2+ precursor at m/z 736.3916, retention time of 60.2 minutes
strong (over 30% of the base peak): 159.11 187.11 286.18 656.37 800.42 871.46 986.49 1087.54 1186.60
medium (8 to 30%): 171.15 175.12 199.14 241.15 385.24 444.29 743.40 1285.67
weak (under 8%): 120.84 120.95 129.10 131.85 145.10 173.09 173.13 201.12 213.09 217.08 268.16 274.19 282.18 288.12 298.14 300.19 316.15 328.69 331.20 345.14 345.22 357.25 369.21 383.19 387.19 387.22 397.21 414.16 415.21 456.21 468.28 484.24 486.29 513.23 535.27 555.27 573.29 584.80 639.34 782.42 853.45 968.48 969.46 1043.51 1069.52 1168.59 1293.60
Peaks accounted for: 175.12 [y1], 274.19 [y2], 345.22 [y3], 444.29 [y4], 656.37 [y6], 743.40 [y7], 800.42 [y8], 871.46 [y9], 986.49 [y10], 1087.54 [y11], 1186.60 [y12], 1285.67 [y13], 187.11 [b2], 286.18 [b3], 385.24 [b4], 486.29 [b5], 639.34 [y6-17], 782.42 [y8-18], 853.45 [y9-18], 968.48 [y10-18], 969.46 [y10-17], 1069.52 [y11-18], 535.27 [y11-18(2+)], 1168.59 [y12-18], 584.80 [y12-18(2+)], 268.16 [b3-18], 468.28 [b5-18], 159.11 [a2], 357.25 [a4], 171.15 [int(VV-28)], 173.13 [int(VT-28)], 199.14 [int(VV)], 201.12 [int(VT)], 213.09 [int(PD)], 217.08 [int(TD)], 282.18 [int(VVT-18)], 288.12 [int(TDA)], 298.14 [int(VTD-18)], 300.19 [int(VVT)], 316.15 [int(VTD)], 345.14 [int(TDAG)], 383.19 [int(PDVA)], 387.19 [int(VTDA)], 415.21 [int(VVTD)]
Best candidate: SVVVTDAGSPDVAVR (secure)
Chemical formula: C62H106N18O23 | Calculated monoisotopic mass: 1470.7678 Da | Intensity explained: 93% | Measured neutral mass: 1470.769 Da | Order taken from the database: S1-V2, P10-D11

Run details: Material from Marchantia polymorpha was analysed. The peptides come from proteins digested with trypsin. Fragmentation: HCD; instrument: Orbitrap Exploris 480.